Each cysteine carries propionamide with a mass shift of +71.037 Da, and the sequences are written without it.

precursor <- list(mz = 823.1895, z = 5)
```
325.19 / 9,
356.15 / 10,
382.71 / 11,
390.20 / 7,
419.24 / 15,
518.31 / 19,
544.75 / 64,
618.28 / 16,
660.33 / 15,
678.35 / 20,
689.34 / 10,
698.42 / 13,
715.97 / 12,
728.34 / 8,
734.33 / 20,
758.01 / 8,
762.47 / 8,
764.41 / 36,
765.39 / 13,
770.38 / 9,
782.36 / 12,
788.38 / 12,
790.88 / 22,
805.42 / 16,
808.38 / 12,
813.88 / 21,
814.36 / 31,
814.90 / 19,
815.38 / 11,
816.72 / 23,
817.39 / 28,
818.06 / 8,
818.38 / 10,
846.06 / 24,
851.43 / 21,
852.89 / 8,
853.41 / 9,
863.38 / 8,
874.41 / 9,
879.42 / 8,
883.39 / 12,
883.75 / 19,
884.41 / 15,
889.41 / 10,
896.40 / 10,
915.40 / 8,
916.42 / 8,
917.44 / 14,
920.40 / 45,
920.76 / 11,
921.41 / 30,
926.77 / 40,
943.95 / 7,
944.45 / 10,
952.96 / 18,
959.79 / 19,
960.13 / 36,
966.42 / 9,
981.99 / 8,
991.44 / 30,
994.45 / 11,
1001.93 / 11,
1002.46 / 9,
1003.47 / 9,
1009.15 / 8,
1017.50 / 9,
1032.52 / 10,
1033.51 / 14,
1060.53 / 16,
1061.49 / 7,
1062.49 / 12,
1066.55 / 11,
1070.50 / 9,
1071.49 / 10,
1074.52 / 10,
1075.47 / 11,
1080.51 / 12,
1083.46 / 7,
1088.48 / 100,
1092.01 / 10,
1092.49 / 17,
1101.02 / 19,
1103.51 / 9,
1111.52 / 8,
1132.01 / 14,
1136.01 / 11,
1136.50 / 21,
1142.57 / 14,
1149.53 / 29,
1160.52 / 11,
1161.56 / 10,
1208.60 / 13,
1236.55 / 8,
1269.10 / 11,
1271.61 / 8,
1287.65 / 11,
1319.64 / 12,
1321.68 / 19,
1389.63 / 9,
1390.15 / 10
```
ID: EILHNTEKEQHTEDTVKDCVDIEVFPAGENTEDQK
Estimated confidence: very likely
Elemental formula: C173H271N47O67S | Error: +3.6 ppm | Share of listed intensity explained: 33% | Cleavages seen: 14 of 34 | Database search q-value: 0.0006 | Protein match: Leucine-rich repeat flightless-interacting protein 1 (LRRFIP1, Q32MZ4) | Protein positions: 316-350 | Precursor neutral mass: 4110.911 Da | Residues the ladder does not order: E1-E7, K8-D14, T15-V16, K17-D18, C19-D21, N30-E32, D33-K35
Fragment matches:
| m/z | ion |
|---|---|
| 390.20 | y3 |
| 734.33 | y6 |
| 863.38 | y7 |
| 920.40 | y8 |
| 991.44 | y9 |
| 1088.48 | y10 |
| 544.75 | y10^2 |
| 618.28 | y11^2 |
| 1092.49 | y28^3 |
| 852.89 | b14^2 |
| 952.96 | b16^2 |
| 1074.52 | b18^2 |
| 846.06 | b21^3 |
| 883.75 | b22^3 |
| 1389.63 | b23^2 |
| 926.77 | b23^3 |
| 959.79 | b24^3 |
| 943.95 | b16-18^2 |
| 944.45 | b16-17^2 |
| 960.13 | b24^3 M+1 |

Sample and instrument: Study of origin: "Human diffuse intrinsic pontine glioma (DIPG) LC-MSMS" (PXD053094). The sample was prepared from Homo sapiens. Experimental condition: material: anti-Flag immunoprecipitate from whole-cell lysate; extract: Flag affinity pull-down, SDS-PAGE gel bands. The proteins had been digested by trypsin. The fragmentation method was HCD, and the measurements were made on Q Exactive HF.